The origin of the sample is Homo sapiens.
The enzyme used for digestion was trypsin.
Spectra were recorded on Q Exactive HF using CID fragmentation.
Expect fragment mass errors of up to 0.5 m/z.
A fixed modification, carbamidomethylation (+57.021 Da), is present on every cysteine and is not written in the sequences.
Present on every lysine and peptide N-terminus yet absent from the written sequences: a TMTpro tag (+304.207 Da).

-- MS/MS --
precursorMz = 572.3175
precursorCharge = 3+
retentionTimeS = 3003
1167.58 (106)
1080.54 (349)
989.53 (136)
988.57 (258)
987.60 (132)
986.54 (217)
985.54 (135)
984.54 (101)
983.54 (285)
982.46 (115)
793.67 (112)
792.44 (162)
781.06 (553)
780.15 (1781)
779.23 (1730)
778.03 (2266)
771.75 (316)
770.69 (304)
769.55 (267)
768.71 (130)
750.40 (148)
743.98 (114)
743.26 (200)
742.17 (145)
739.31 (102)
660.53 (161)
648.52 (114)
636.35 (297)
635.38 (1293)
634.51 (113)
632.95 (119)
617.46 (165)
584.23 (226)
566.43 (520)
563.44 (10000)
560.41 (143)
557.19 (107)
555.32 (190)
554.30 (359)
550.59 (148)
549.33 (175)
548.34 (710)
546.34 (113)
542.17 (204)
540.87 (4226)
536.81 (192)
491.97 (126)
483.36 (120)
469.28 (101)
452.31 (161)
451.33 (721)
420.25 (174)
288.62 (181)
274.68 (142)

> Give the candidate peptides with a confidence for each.
RDNQFDSPK (95%)

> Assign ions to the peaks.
{"y1": 451.33, "y1 M+1": 452.31, "b6^2+": 540.87, "prec-H2O^3+": 566.43, "b7^2+": 584.23, "y3": 635.38, "y3 M+1": 636.35, "b6": 1080.54}